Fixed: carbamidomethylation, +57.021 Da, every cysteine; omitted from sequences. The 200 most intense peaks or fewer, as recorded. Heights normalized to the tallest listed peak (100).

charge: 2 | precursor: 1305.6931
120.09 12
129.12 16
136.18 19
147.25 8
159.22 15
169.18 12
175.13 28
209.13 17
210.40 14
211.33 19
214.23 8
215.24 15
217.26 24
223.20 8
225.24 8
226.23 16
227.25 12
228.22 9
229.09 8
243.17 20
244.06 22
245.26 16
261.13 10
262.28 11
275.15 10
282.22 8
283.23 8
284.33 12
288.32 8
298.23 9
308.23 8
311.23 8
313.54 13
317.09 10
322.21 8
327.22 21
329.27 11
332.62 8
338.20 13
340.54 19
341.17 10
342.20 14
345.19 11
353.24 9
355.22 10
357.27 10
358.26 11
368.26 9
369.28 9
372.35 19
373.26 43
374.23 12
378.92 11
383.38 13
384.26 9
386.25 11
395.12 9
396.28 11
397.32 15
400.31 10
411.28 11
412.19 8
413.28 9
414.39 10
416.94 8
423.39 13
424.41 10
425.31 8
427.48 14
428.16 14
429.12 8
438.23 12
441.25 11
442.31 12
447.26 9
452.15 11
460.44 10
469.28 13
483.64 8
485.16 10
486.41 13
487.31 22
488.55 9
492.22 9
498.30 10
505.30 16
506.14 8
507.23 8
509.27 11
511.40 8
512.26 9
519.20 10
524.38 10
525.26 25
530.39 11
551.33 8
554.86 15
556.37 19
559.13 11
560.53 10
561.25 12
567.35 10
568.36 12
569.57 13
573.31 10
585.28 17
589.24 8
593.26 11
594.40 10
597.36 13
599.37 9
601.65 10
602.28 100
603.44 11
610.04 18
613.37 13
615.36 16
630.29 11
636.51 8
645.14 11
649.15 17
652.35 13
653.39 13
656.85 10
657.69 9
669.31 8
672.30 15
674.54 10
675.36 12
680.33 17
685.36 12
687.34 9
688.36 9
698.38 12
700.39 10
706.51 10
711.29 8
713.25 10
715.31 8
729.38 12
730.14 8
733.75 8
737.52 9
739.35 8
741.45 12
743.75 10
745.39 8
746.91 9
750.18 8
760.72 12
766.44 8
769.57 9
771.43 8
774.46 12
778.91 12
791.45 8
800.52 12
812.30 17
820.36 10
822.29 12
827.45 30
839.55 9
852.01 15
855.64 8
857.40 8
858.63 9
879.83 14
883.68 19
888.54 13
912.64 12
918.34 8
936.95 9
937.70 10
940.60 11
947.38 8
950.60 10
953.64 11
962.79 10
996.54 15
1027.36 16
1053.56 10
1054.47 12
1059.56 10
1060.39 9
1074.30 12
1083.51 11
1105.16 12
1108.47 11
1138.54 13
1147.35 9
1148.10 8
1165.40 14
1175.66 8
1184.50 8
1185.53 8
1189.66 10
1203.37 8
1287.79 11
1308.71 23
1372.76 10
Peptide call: LEPFQNDPLAIGIM[Oxidation]LDELVNKPK - near certain
Modified residues: oxidation on M14; Elemental formula: C118H192N28O36S; Calculated monoisotopic mass: 2609.3775 Da; Bond coverage: 12 of 22; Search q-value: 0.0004; Species: Salmonella phage
Assignments:
827.45  y7 or b7-NH3
487.31  b4
244.06  y2
243.17  b2
372.35  y3
585.28  y5
615.36  b5
215.24  a2
486.41  y4
469.28  b4-H2O or y4-NH3
597.36  b5-H2O
1054.47  b9
698.38  y6
729.38  b6
120.09  immonium F
1108.47  b10-NH3
1372.76  y12
322.21  b3-H2O
225.24  b2-H2O
711.29  b6-H2O
147.25  y1

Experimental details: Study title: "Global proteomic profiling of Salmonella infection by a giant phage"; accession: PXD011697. The sample was taken from Salmonella phage SPN3US. Conditions of this sample: material: cells; medium: M9CA medium with glucose. The peptides result from digestion with trypsin. Mass spectrometer used: Orbitrap Fusion Lumos. Fragment tolerance: 0.5 m/z.